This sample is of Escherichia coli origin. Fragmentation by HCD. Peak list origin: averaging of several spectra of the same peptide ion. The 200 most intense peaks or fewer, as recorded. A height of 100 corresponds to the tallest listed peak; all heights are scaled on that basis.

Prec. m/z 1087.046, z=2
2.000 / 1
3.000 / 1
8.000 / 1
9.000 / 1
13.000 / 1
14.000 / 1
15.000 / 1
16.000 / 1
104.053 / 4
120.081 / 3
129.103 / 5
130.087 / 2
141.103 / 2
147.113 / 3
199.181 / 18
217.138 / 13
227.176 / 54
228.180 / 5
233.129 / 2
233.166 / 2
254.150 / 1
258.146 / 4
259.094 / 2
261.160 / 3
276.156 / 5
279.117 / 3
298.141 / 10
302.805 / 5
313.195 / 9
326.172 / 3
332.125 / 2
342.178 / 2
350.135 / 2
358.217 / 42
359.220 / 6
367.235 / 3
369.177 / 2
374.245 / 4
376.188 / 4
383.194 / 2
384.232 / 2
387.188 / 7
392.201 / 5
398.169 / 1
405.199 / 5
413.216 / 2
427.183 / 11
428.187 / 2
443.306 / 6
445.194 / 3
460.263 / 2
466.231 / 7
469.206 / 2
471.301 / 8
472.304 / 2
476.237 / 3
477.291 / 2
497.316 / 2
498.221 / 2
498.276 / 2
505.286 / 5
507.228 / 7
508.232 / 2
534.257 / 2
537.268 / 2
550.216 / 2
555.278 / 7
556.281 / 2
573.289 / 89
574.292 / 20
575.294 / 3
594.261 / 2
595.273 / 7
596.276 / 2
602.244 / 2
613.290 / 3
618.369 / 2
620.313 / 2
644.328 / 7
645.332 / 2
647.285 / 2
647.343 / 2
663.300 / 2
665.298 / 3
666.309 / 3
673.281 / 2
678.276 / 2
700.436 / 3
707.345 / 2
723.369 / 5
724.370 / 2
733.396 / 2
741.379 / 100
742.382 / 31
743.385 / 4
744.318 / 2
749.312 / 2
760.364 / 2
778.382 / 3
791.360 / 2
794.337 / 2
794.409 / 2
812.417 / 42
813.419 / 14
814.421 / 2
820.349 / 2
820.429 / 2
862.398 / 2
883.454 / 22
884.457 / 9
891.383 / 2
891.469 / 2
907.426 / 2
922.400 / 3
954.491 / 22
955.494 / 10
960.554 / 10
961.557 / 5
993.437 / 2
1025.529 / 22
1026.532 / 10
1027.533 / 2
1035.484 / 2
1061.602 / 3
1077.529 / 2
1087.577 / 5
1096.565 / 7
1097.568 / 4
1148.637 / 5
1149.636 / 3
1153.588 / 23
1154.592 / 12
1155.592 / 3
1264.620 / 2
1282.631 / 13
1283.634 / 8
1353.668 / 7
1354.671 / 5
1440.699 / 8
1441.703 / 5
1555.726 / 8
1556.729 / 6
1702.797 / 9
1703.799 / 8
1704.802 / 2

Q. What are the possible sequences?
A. LIMIFDSAEGAAAAAPAPAEEK
Confidence: secure

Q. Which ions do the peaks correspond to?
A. 147.113 is y1 +K; 276.156 is y2 +E; 405.199 is y3 +E; 476.237 is y4 +A; 573.289 is y5 +P; 644.328 is y6 +A; 741.379 is y7 +P; 812.417 is y8 +A; 883.454 is y9 +A; 954.491 is y10 +A; 1025.529 is y11 +A; 1096.565 is y12 +A; 1153.588 is y13 +G; 1282.631 is y14 +E; 1353.668 is y15 +A; 1440.699 is y16 +S; 1555.726 is y17 +D; 1702.797 is y18 +F; 227.176 is b2 +LI; 358.217 is b3 +M; 471.301 is b4 +I; 618.369 is b5 +F; 733.396 is b6 +D; 820.429 is b7 +S; 891.469 is b8 +A; 1077.529 is b10 +EG; 129.103 is y1-H2O; 130.087 is y1-NH3; 258.146 is y2-H2O; 387.188 is y3-H2O; 555.278 is y5-H2O; 723.369 is y7-H2O; 794.409 is y8-H2O; 1264.620 is y14-H2O; 199.181 is a2; 443.306 is a4; 233.166 is internal IF-CO; 259.094 is internal EE; 261.160 is internal IF; 298.141 is internal PAE; 332.125 is internal FDS-H2O; 350.135 is internal FDS; 369.177 is internal APAE; 376.188 is internal IFD; 392.201 is internal MIF; 427.183 is internal PAEE; 466.231 is internal PAPAE; 505.286 is internal IMIF; 507.228 is internal MIFD; 595.273 is internal PAPAEE; 104.053 is immonium M; 120.081 is immonium F; 228.180 is b2 iso1; 359.220 is b3 iso1; 428.187 is internal PAEE iso1; 472.304 is b4 iso1; 508.232 is internal MIFD iso1; 556.281 is y5-H2O iso1; 574.292 is y5 iso1; 575.294 is y5 iso2; 596.276 is internal PAPAEE iso1; 645.332 is y6 iso1; 724.370 is y7-H2O iso1; 742.382 is y7 iso1; 743.385 is y7 iso2; 813.419 is y8 iso1; 814.421 is y8 iso2; 884.457 is y9 iso1; 955.494 is y10 iso1; 1026.532 is y11 iso1; 1027.533 is y11 iso2; 1097.568 is y12 iso1; 1154.592 is y13 iso1; 1155.592 is y13 iso2; 1283.634 is y14 iso1; 1354.671 is y15 iso1; 1441.703 is y16 iso1; 1556.729 is y17 iso1; 1703.799 is y18 iso1; 1704.802 is y18 iso2

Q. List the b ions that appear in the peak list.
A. b2, b3, b4, b5, b6, b7, b8 and b10.

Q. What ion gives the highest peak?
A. m/z 741.379 corresponds to y7, i.e. the last 7 residues (PAPAEEK), charge 1+.

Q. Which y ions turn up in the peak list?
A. y1, y2, y3, y4, y5, y6, y7, y8, y9, y10, y11, y12, y13, y14, y15, y16, y17 and y18.

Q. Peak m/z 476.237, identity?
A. Ion y4 is the peak at m/z 476.237: the last 4 residues (AEEK), charge 1+.